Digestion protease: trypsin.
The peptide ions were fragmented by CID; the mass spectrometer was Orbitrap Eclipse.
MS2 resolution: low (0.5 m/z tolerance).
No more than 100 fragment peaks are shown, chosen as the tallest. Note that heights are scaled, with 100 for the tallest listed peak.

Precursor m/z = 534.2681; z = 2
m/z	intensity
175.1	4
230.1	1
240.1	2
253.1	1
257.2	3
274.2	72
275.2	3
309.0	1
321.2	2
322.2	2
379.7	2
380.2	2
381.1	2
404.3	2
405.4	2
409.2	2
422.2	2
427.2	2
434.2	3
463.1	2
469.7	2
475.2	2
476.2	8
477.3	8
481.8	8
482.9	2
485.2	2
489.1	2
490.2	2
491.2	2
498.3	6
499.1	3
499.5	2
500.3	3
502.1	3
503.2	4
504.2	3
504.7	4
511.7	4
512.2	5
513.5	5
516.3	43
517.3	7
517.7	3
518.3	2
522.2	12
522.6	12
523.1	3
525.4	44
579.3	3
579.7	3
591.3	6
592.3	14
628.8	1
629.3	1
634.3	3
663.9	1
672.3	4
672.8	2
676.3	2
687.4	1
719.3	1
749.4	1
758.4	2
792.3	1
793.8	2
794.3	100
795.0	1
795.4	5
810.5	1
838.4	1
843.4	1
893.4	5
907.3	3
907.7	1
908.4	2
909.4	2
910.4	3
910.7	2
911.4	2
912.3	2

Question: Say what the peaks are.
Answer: 175.1 [y1 +R] | 274.2 [y2 +V] | 476.2 [y4 +SD] | 591.3 [y5 +D] | 477.3 [b2 +(+304.21)-GD] | 592.3 [b3 +D] | 794.3 [b5 +SD] | 893.4 [b6 +V] | 257.2 [y2-NH3] | 525.4 [parent-H2O++]

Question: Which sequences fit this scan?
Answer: {"(+304.21)-GDDSDVR": 0.85, "something unlisted": 0.15}

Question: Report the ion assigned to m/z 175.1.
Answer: m/z 175.1 is y1: the last residue (R), charge 1+.

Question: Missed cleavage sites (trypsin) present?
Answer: No missed sites.

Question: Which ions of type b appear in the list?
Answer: b2, b3, b5 and b6.